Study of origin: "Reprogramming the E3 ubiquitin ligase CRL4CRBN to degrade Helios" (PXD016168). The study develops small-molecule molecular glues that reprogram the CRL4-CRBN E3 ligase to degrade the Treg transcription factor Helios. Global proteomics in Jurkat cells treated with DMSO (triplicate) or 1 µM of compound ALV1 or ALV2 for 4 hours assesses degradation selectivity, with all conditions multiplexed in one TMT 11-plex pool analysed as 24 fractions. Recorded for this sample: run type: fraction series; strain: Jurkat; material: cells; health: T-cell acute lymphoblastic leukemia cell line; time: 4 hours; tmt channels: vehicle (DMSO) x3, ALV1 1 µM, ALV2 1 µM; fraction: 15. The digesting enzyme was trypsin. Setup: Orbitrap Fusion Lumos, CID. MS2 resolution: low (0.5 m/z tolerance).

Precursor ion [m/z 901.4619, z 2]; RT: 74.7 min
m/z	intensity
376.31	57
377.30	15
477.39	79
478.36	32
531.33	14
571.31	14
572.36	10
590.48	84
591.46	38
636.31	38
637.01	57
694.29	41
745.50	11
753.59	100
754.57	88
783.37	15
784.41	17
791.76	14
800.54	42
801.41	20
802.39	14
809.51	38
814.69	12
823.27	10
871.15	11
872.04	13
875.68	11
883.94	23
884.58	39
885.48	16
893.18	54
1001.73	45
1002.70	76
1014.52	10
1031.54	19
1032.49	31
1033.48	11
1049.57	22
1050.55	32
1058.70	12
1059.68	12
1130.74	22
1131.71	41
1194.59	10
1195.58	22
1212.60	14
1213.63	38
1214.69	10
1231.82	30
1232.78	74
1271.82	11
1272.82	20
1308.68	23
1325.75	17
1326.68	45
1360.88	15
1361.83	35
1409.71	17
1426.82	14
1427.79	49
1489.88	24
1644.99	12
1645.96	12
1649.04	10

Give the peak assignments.
y1 = 376.31; y2 = 477.39; y3 = 590.48; y4 = 753.59; y6 = 1001.73; y7 = 1130.74; y8 = 1231.82; y9 = 1360.88; b5 = 571.31; b9 = 1049.57; b10 = 1212.60; b11 = 1325.75; b12 = 1426.82; b7-H2O = 783.37; b7-NH3 = 784.41; b9-H2O = 1031.54; b9-NH3 = 1032.49; b10-H2O = 1194.59; b10-NH3 = 1195.58; b11-NH3 = 1308.68; b12-NH3 = 1409.71; y1 isotope = 377.30; y2 isotope = 478.36; y3 isotope = 591.46; b9-NH3 isotope = 1033.48

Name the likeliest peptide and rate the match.
GQQQETETFYLTK[TMT6plex]
P(correct): 99%

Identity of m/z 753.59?
Ion y4 is the peak at m/z 753.59: the last 4 residues (YLTK), charge 1+.

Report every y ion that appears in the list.
y1, y2, y3, y4, y6, y7, y8 and y9.